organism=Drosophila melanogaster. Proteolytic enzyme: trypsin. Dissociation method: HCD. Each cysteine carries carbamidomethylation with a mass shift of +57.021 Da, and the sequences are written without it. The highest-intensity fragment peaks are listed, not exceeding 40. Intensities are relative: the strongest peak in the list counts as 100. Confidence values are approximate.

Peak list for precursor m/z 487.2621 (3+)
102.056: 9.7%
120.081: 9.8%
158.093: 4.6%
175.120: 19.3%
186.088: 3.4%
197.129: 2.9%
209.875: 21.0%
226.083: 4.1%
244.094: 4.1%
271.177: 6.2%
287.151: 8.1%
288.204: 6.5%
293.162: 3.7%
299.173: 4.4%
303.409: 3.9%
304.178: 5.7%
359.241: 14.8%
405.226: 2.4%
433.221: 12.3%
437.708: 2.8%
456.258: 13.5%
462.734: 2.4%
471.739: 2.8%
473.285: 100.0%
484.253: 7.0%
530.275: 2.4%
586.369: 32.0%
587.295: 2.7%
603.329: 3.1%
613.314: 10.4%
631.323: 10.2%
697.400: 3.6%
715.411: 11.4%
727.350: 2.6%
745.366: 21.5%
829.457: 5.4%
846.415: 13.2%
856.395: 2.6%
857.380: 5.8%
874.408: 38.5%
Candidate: FREPTNEINALR
Chance of being right: 0.99
Alternative assignments: none
Calculated mass: 1458.7579 Da
Share of listed intensity explained: 91%
Cleavages seen: 10 of 11
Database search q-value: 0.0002
Species: Drosophila melanogaster
Fragment ions: E immonium (102.056), F immonium (120.081), y1-NH3 (158.093), y1 (175.120), int(NA) (186.088), int(NE-H2O) (226.083), int(NE) (244.094), y2-NH3 (271.177), b2-NH3 (287.151), y2 (288.204), int(INA) (299.173), b2 (304.178), y3 (359.241), a3 (405.226), b3 (433.221), b7++ (437.708), y4-NH3 (456.258), y4 (473.285), int(REPT) (484.253), b4 (530.275), y5 (586.369), a5 (603.329), b5-H2O (613.314), b5 (631.323), y6-H2O (697.400), y6 (715.411), b6-H2O (727.350), b6 (745.366), y7 (829.457), a7 (846.415), b7-H2O (856.395), b7-NH3 (857.380), b7 (874.408)